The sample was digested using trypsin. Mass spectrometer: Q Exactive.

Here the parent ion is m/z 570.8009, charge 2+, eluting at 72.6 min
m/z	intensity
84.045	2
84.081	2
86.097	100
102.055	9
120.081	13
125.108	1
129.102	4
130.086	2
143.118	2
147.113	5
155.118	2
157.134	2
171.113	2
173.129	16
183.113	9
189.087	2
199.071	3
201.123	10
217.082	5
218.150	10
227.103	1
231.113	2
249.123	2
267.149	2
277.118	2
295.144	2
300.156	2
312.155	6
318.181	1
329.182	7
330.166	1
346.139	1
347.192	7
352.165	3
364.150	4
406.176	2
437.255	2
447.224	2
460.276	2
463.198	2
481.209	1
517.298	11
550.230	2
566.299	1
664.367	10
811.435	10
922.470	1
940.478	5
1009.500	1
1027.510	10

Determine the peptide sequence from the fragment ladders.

Precursor m/z 570.8009 at 2+ works out to 1139.587 Da neutral mass.

y series | from C-terminus | start H2O + H+ (19.018):
y1 147.113: +128.095 = K
y2 218.150: +71.037 = A
y3 347.192: +129.042 = E
y4 460.276: +113.084 = L/I
y5 517.298: +57.022 = G
y6 664.367: +147.069 = F
y7 811.435: +147.068 = F
y8 940.478: +129.043 = E
y9 1027.510: +87.032 = S
MH+ minus the last y ion: 113.08 = L/I

b ladder (N-terminus first), start = proton (1.007):
b2 201.123: +200.116 = a gap that could be L/I + S, or T + V
b3 330.166: +129.043 = E

Result: ISEFFGIEAK, 1139.586 Da (calculated). The steps do not tell L from I, so the letters chosen there are not shown by the ladders.

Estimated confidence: very high, 99%
Fragment assignments: 147.113 (y1) | 218.150 (y2) | 347.192 (y3) | 460.276 (y4) | 517.298 (y5) | 664.367 (y6) | 811.435 (y7) | 940.478 (y8) | 1027.510 (y9) | 201.123 (b2) | 330.166 (b3) | 129.102 (y1-H2O) | 130.086 (y1-NH3) | 329.182 (y3-H2O) | 922.470 (y8-H2O) | 1009.500 (y9-H2O) | 183.113 (b2-H2O) | 312.155 (b3-H2O) | 173.129 (a2) | 143.118 (int GI-CO) | 171.113 (int GI) | 189.087 (int SE-CO) | 199.071 (int SE-H2O) | 217.082 (int SE) | 249.123 (int EF-CO) | 267.149 (int FF-CO) | 277.118 (int EF) | 295.144 (int FF) | 300.156 (int GIE) | 318.181 (int FGI) | 346.139 (int SEF-H2O) | 352.165 (int FFG) | 364.150 (int SEF) | 447.224 (int FGIE) | 481.209 (int EFFG) | 84.045 (imm(E-H2O)) | 84.081 (imm(K-NH3)) | 86.097 (imm(L/I)) | 102.055 (imm(E)) | 120.081 (imm(F))